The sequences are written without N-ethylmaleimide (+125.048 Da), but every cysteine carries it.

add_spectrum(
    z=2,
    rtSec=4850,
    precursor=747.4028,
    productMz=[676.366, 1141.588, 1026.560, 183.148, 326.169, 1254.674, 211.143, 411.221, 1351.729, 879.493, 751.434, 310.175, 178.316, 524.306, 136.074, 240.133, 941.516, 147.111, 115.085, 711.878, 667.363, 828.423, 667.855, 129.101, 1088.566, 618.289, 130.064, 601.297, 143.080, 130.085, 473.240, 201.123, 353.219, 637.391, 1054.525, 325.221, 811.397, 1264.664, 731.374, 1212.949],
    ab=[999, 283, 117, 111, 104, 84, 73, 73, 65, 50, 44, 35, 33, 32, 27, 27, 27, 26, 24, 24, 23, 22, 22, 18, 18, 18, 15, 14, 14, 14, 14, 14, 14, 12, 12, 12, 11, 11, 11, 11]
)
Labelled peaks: a2 = 115.09, y1-H2O = 129.10, y1-NH3 = 130.09, Imm-Y = 136.07, b2 = 143.08, y1 = 147.11, PL-CO internal = 183.15, PL internal = 211.14, b3 = 240.13, y2 = 310.18, a4 = 325.22, PLD internal = 326.17, b4 = 353.22, y3 = 411.22, PLDF internal = 473.24, y4 = 524.31, PLDFQ internal = 601.30, y5 = 637.39, y11-H2O 2+ = 667.36, y11-NH3 2+ = 667.86, y11 2+ = 676.37, y12 2+ = 711.88, y6 = 751.43, y7 = 879.49, y8 = 1026.56, y9 = 1141.59, y10 = 1254.67, y11 = 1351.73
Top candidate: AAPLDFQNLITYK
Confidence in the match: almost certain, 99%
Also possible: none close
Mass error: -1.0 ppm; Precursor neutral mass: 1492.791 Da; Order taken from the database: none

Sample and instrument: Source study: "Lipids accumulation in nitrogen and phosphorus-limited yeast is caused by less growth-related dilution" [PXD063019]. Organisms in this study: Yarrowia lipolytica and Rhodotorula toruloides. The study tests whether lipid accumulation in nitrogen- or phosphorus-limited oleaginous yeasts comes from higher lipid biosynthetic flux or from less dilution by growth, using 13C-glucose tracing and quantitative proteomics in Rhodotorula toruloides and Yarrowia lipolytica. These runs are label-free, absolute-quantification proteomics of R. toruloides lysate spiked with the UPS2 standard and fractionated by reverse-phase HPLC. Experimental condition: strain: IFO0880; material: cells; method: label-free data-dependent acquisition, Orbitrap Fusion Lumos. The digesting enzyme was trypsin. The peptide ions were fragmented by HCD.